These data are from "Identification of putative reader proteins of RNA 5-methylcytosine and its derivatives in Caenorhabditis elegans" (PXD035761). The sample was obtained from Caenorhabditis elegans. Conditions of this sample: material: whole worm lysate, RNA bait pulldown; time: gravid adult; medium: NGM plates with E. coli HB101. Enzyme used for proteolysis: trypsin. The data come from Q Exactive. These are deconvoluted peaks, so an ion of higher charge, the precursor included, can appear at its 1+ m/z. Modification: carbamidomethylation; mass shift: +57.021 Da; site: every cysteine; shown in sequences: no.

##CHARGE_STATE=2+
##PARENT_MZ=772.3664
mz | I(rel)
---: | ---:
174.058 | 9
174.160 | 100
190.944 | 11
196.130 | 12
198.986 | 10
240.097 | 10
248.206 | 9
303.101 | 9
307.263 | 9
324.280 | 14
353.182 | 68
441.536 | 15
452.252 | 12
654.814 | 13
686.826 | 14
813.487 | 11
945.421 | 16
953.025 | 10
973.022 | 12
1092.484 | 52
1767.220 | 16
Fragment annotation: y8 945.421 | y9 +F 1092.484 | b2 +(pyro)-QQ 240.097 | b3 +L 353.182 | b4 +V 452.252
Rank 1: (pyro)-QQLVFPAEENEEK, probability 0.90
Modified residues: cyclisation to pyroglutamate on the N-terminus
Molecular formula: C68H102N16O25
Calculated monoisotopic mass: 1542.7202 Da
Backbone bonds with an ion: 4 of 12
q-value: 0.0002
From protein: ABC transporter domain-containing protein (pmp-5, H2L034)
Species: Caenorhabditis elegans
Order not shown by the fragments: Q1-Q2, P6-K13